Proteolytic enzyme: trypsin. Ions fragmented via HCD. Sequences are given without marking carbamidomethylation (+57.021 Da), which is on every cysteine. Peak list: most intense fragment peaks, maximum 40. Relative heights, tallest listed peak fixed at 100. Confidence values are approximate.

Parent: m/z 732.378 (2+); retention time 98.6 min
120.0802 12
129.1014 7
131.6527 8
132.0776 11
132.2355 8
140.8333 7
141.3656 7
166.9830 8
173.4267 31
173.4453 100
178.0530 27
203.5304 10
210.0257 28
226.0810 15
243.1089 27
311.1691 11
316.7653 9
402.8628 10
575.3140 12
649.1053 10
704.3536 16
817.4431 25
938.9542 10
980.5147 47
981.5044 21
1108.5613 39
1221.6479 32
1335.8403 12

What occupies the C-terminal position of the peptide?
R, arginine.

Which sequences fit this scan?
NQLQYLEESAIR
Probability correct: 99%

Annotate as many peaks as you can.
y5 575.31; y6 704.35; y7 817.44; y8 980.51; y9 1108.56; y10 1221.65; b2 243.11; b2-NH3 226.08

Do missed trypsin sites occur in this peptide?
Zero missed sites.